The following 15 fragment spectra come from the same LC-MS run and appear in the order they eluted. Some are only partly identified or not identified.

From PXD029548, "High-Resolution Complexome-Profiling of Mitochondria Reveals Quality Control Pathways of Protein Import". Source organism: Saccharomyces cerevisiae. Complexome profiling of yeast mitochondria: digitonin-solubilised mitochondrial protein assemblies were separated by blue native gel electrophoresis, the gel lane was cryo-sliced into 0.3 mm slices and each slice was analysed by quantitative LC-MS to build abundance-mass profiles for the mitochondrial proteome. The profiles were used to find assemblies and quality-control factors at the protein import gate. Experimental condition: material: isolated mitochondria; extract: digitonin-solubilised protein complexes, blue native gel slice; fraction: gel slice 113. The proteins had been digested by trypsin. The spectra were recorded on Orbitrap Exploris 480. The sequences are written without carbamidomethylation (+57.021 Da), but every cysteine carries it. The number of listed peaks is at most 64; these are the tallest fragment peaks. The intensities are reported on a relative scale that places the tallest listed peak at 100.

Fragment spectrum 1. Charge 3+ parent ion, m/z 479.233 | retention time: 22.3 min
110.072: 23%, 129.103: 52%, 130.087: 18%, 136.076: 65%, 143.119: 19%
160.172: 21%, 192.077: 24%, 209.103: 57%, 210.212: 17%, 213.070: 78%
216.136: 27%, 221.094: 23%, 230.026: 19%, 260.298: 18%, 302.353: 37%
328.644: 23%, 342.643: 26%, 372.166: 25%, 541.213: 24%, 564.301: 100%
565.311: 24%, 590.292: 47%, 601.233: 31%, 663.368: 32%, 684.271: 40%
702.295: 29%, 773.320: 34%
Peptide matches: {"AHYGDGTAVSDSKK": 0.90}
What each peak is: 564.30 = y(5), 663.37 = y(6), 209.10 = b(2), 372.17 = b(3), 601.23 = b(6), 702.30 = b(7), 773.32 = b(8), 129.10 = y(1)-H2O, 130.09 = y(1)-NH3, 684.27 = b(7)-H2O, 342.64 = b(7)-H2O 2+, 216.14 = int. SK, 221.09 = int. YG, 110.07 = imm(H), 136.08 = imm(Y)

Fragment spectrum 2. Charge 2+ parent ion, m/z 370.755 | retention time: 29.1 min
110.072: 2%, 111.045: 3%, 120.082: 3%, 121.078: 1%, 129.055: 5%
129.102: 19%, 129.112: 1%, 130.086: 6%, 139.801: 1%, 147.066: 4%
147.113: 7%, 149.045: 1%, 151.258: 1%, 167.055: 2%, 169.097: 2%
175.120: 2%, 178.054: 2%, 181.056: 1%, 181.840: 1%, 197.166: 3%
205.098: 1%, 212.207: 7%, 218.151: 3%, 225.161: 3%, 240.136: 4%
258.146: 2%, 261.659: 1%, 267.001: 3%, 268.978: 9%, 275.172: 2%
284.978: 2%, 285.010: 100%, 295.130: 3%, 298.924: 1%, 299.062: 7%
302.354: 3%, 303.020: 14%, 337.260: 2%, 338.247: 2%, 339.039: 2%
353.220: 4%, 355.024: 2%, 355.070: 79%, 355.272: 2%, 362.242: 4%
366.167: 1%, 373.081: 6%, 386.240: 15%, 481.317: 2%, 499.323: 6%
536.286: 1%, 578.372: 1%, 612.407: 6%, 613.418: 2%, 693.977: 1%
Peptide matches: {"KLLPAAK": 0.90}
What each peak is: 147.11 = y(1), 218.15 = y(2), 386.24 = y(4), 499.32 = y(5), 612.41 = y(6), 355.27 = b(3), 129.10 = y(1)-H2O, 130.09 = y(1)-NH3, 225.16 = b(2)-NH3, 337.26 = b(3)-H2O, 338.25 = b(3)-NH3, 362.24 = p-NH3 2+

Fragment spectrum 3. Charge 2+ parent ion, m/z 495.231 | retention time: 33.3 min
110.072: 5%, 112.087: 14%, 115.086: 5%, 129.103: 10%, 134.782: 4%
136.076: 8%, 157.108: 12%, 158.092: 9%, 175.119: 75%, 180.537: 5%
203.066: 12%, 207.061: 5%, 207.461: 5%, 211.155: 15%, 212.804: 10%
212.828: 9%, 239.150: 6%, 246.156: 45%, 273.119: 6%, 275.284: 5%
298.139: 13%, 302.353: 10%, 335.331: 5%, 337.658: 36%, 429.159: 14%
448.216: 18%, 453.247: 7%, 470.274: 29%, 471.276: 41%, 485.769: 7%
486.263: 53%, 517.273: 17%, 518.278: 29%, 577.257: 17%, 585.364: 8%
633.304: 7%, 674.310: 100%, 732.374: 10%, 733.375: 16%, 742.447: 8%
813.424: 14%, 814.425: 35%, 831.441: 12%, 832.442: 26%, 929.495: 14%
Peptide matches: {"DSLPESDAR": 0.99}
What each peak is: 175.12 = y(1), 246.16 = y(2), 448.22 = y(4), 577.26 = y(5), 674.31 = y(6), 337.66 = y(6) 2+, 203.07 = b(2), 157.11 = y(1)-H2O, 158.09 = y(1)-NH3, 298.14 = b(3)-H2O, 429.16 = int. PESD, 112.09 = imm(R-NH3)

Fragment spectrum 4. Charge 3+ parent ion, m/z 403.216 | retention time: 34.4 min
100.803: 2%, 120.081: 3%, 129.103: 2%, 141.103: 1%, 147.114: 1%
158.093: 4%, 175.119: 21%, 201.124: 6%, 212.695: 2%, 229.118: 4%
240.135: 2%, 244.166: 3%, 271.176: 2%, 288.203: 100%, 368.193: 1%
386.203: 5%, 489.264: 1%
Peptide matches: {"KSVEQFSSAPK": 0.90}
What each peak is: 147.11 = y(1), 244.17 = y(2), 489.26 = y(5), 129.10 = y(1)-H2O, 120.08 = imm(F)

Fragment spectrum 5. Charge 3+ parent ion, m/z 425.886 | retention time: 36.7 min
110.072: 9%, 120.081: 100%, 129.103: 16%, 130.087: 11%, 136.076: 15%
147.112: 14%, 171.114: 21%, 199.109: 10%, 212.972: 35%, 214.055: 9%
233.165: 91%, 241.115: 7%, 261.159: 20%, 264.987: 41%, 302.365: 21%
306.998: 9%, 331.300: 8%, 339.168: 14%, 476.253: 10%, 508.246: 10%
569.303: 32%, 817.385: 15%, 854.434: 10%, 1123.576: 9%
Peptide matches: {"FIPTTM[+15.9949]PSHTK": 0.90}
What each peak is: 147.11 = y(1), 569.30 = y(5), 817.39 = y(7), 508.25 = y(9) 2+, 339.17 = y(9) 3+, 261.16 = b(2), 129.10 = y(1)-H2O, 130.09 = y(1)-NH3, 854.43 = y(8)-CH4SO, 233.17 = a(2), 171.11 = int. PT-CO, 199.11 = int. PT, 110.07 = imm(H), 120.08 = imm(F)

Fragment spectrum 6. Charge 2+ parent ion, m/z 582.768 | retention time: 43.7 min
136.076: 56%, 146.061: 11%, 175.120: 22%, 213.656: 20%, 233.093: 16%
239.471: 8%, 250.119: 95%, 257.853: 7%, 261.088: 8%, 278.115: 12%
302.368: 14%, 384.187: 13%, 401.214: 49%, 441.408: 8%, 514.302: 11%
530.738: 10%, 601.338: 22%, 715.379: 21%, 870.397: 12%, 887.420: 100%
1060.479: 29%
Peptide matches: {"NYGDNSLPER": 0.99}
What each peak is: 175.12 = y(1), 401.21 = y(3), 514.30 = y(4), 601.34 = y(5), 715.38 = y(6), 887.42 = y(8), 278.12 = b(2), 384.19 = y(3)-NH3, 870.40 = y(8)-NH3, 261.09 = b(2)-NH3, 250.12 = a(2), 136.08 = imm(Y)

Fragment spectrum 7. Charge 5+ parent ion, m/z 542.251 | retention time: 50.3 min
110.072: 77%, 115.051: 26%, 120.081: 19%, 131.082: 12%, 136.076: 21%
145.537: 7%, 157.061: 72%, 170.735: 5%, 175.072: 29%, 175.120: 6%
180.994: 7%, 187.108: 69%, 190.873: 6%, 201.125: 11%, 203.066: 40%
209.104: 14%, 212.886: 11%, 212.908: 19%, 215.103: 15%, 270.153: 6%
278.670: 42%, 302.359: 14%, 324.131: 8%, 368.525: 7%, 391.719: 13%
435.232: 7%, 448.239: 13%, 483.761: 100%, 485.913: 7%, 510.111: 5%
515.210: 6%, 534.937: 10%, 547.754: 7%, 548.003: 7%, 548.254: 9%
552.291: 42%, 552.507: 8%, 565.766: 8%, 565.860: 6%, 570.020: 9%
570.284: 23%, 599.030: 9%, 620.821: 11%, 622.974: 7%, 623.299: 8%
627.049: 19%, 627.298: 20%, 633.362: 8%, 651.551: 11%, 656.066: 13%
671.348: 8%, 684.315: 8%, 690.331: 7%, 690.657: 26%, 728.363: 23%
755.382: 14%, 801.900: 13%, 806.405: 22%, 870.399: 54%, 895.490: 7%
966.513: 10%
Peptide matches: {"SDLDAHSDTYFNTHHPSPEQRPR": 0.99}
What each peak is: 175.12 = y(1), 278.67 = y(4) 2+, 391.72 = y(6) 2+, 435.23 = y(7) 2+, 966.51 = y(8), 483.76 = y(8) 2+, 552.29 = y(9) 2+, 368.53 = y(9) 3+, 620.82 = y(10) 2+, 671.35 = y(11) 2+, 728.36 = y(12) 2+, 485.91 = y(12) 3+, 801.90 = y(13) 2+, 534.94 = y(13) 3+, 622.97 = y(15) 3+, 690.33 = y(17) 3+, 203.07 = b(2), 270.15 = y(4)-NH3 2+, 175.07 = a(2), 209.10 = int. AH, 324.13 = int. DAH, 110.07 = imm(H), 120.08 = imm(F), 136.08 = imm(Y)

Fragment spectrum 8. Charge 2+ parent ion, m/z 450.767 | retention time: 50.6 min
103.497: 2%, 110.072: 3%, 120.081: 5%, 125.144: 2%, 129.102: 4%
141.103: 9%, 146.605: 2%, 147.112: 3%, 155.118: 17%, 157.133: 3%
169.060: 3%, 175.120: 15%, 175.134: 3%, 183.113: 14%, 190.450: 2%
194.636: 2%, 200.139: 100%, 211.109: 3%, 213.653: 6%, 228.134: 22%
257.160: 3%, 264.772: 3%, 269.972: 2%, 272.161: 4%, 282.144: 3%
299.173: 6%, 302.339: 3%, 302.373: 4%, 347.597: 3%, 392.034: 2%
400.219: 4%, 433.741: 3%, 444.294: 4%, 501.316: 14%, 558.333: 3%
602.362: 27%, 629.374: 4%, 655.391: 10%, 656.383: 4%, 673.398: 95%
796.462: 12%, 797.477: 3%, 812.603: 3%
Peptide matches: {"NIATGGLVR": 0.99}
What each peak is: 175.12 = y(1), 444.29 = y(4), 501.32 = y(5), 602.36 = y(6), 673.40 = y(7), 228.13 = b(2), 299.17 = b(3), 400.22 = b(4), 257.16 = y(2)-NH3, 655.39 = y(7)-H2O, 656.38 = y(7)-NH3, 211.11 = b(2)-NH3, 282.14 = b(3)-NH3, 200.14 = a(2)

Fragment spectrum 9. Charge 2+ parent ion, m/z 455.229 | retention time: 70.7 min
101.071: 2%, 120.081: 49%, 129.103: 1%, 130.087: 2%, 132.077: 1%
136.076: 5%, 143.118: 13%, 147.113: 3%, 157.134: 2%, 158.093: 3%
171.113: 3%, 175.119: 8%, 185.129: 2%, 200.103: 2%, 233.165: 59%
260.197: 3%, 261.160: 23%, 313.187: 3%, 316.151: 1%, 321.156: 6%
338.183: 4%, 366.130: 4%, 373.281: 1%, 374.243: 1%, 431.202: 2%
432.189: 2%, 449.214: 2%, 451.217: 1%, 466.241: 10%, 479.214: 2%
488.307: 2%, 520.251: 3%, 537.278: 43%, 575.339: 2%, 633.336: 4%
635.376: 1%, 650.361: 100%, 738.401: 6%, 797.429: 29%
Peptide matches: {"NCFDLIK": 0.90}
What each peak is: 147.11 = y(1), 260.20 = y(2), 373.28 = y(3), 488.31 = y(4), 635.38 = y(5), 129.10 = y(1)-H2O, 130.09 = y(1)-NH3, 120.08 = imm(F)

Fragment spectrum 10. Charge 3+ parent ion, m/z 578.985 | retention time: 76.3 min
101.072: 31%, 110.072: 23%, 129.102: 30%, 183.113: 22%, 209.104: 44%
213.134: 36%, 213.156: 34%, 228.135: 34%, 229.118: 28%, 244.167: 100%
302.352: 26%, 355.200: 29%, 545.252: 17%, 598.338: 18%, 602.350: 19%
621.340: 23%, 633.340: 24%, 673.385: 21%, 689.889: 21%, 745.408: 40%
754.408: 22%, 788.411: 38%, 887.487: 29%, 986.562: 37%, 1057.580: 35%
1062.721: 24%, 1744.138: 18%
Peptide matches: {"GAVELAHAVVDATKEPK": 0.99}
What each peak is: 244.17 = y(2), 602.35 = y(5), 673.39 = y(6), 788.41 = y(7), 887.49 = y(8), 986.56 = y(9), 1057.58 = y(10), 633.34 = y(12) 2+, 689.89 = y(13) 2+, 754.41 = y(14) 2+, 228.14 = b(3), 129.10 = y(1)-H2O, 355.20 = y(3)-H2O, 745.41 = y(14)-H2O 2+, 101.07 = a(2), 209.10 = int. AH, 229.12 = int. VE, 110.07 = imm(H)

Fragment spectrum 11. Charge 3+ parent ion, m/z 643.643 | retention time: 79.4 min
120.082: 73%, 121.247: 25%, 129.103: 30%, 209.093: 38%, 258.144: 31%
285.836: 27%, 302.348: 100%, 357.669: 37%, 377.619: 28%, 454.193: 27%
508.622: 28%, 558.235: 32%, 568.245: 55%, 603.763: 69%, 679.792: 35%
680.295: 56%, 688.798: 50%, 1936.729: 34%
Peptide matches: {"[-17.0265]-QPDPHRYEEATSLFQK": 0.90}
What each peak is: 209.09 = b(2), 558.24 = b(5), 357.67 = b(6) 2+, 568.25 = b(9) 2+, 603.76 = b(10) 2+, 129.10 = y(1)-H2O, 258.14 = y(2)-NH3, 688.80 = b(12)-H2O 2+, 120.08 = imm(F)

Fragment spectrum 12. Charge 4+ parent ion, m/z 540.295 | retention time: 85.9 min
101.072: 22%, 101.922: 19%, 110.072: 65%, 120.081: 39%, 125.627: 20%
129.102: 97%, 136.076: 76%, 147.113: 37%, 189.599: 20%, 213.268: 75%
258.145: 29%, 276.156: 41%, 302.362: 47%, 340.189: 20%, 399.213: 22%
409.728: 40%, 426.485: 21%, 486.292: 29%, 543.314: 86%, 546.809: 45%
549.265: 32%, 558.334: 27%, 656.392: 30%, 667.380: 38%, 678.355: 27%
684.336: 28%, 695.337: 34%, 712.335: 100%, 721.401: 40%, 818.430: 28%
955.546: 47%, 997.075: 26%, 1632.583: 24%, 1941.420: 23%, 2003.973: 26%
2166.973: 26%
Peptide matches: {"GAYKEYIAGIHEGLLGPIEK": 0.99}
What each peak is: 147.11 = y(1), 276.16 = y(2), 486.29 = y(4), 543.31 = y(5), 656.39 = y(6), 955.55 = y(9), 546.81 = y(10) 2+, 667.38 = y(13) 2+, 549.27 = b(5), 712.34 = b(6), 695.34 = b(13) 2+, 129.10 = y(1)-H2O, 258.15 = y(2)-H2O, 101.07 = a(2), 684.34 = a(6), 340.19 = int. PIE, 110.07 = imm(H), 136.08 = imm(Y)

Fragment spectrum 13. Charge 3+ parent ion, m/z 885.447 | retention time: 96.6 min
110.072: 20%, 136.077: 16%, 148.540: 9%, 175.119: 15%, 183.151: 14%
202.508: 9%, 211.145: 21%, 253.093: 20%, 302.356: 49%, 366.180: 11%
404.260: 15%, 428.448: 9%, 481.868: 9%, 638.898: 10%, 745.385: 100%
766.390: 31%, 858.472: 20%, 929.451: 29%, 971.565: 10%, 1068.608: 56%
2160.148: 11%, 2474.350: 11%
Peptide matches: {"HDLTLWYVENNSNPLLPEDTKR": 0.90}
What each peak is: 175.12 = y(1), 404.26 = y(3), 745.39 = y(6), 858.47 = y(7), 971.57 = y(8), 1068.61 = y(9), 253.09 = b(2), 366.18 = b(3), 766.39 = b(6), 929.45 = b(7), 183.15 = int. PL-CO, 211.15 = int. PL, 110.07 = imm(H), 136.08 = imm(Y)

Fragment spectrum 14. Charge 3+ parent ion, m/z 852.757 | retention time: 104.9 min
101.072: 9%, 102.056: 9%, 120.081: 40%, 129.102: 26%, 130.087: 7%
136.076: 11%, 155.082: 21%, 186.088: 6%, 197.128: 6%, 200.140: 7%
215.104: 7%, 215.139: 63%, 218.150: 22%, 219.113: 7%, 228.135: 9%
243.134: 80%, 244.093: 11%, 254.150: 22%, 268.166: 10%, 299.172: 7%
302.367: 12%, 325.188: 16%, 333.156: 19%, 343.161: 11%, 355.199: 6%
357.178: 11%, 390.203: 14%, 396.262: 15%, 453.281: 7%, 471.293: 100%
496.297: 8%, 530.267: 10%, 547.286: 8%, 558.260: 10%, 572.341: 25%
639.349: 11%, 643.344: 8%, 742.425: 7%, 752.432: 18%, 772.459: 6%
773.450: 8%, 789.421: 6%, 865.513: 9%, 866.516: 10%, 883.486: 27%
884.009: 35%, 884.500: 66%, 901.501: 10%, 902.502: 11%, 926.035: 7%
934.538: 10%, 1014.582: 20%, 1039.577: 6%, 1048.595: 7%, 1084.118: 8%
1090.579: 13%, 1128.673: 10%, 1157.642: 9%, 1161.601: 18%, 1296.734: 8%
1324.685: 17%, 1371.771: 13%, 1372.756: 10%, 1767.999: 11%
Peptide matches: {"VDQAGELGADYIYAGQYFVLAHR": 0.90}
What each peak is: 496.30 = y(4), 742.43 = y(6), 1090.58 = y(9), 1161.60 = y(10), 1324.69 = y(11), 215.10 = b(2), 343.16 = b(3), 101.07 = imm(Q), 102.06 = imm(E), 120.08 = imm(F), 136.08 = imm(Y)

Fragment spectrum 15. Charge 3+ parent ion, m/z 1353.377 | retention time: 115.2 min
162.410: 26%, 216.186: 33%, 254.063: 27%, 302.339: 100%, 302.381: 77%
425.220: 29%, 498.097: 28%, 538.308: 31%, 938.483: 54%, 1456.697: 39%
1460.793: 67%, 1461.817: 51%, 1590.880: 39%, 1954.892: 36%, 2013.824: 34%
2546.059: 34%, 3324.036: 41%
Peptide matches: {"TLNPSFSEKGEFTGVAVASFLQSVTPQLALGLETLYSR": 0.60}
What each peak is: 425.22 = y(3), 538.31 = y(4), 938.48 = y(8), 1460.79 = y(13)